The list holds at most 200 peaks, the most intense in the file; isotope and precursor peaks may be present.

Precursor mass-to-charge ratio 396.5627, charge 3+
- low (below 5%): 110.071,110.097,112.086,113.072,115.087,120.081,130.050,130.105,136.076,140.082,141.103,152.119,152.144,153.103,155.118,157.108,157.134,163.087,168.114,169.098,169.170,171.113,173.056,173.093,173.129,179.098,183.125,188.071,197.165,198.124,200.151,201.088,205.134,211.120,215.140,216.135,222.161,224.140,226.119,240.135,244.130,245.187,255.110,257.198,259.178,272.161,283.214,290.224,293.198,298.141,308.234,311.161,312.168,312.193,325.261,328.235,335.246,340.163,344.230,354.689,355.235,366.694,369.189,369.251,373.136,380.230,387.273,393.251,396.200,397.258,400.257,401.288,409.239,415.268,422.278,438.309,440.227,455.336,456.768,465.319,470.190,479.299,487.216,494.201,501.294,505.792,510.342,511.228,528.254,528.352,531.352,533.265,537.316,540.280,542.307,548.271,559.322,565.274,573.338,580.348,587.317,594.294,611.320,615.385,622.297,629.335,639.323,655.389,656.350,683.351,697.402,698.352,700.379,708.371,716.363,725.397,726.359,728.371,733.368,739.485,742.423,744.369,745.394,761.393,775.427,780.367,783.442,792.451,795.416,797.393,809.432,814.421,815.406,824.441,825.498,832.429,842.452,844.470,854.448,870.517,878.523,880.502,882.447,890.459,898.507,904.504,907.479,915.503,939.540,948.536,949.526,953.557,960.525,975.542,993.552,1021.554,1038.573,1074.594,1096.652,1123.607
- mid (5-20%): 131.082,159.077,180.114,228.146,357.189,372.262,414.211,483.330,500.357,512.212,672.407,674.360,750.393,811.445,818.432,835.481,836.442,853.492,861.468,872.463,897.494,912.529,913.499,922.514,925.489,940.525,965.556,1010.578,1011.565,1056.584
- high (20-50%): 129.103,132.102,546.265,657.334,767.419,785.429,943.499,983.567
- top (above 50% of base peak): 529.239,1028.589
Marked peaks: 132.10 -> y1+ +L, 245.19 -> y2+ +I, 531.35 -> y5+ +KSA, 228.15 -> b2+ +RA, 357.19 -> b3+ +E, 179.10 -> b3++, 414.21 -> b4+ +G, 529.24 -> b5+ +D, 657.33 -> b6+ +K, 785.43 -> b7+ +K, 872.46 -> b8+ +S, 943.50 -> b9+ +A, 1056.58 -> b10+ +I, 211.12 -> b2-NH3+, 340.16 -> b3-NH3+, 511.23 -> b5-H2O+, 512.21 -> b5-NH3+, 639.32 -> b6-H2O+, 767.42 -> b7-H2O+, 854.45 -> b8-H2O+, 925.49 -> b9-H2O+, 1038.57 -> b10-H2O+, 200.15 -> a2+, 629.34 -> a6+, 844.47 -> a8+, 915.50 -> a9+, 1028.59 -> a10+, 131.08 -> SA-CO internal, 159.08 -> SA internal, 173.06 -> GD internal, 173.09 -> AE-CO internal, 198.12 -> KS-H2O internal, 201.09 -> AE internal, 216.14 -> KS internal, 244.13 -> DK internal, 257.20 -> KK internal, 272.16 -> SAI internal, 344.23 -> KKS internal, 373.14 -> AEGD internal, 400.26 -> KSAI internal, 415.27 -> KKSA internal, 112.09 -> imm. R-NH3
Candidates:
1. RAEGDKKSAIL: 99%
Mods: none | Elemental formula: C50H90N16O17 | Monoisotopic mass: 1186.6670 Da | Error: -0.6 ppm | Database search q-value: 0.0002 | From protein: Stomatin-like protein stl-1 (stl-1, H2FLJ1) | Location: 217-227 | Taxon: Caenorhabditis elegans | Observed mass: 1186.666 Da | Termini: one end was not made by the enzyme

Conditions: Source species: Caenorhabditis elegans. The sample: strain: syp-4::ha(ie29); gfp::cosa-1(meIs8); genotype: HA-tagged SYP-4, GFP-tagged COSA-1; material: meiotic nuclei from germline; time: young adult (48 hours after L1); medium: peptone-enriched nematode growth medium with E. coli OP50; treatment: bait: anti-HA antibody (SYP-4::HA); extract: anti-HA immunoprecipitation, in-gel digestion. Proteolysis was carried out with chymotrypsin.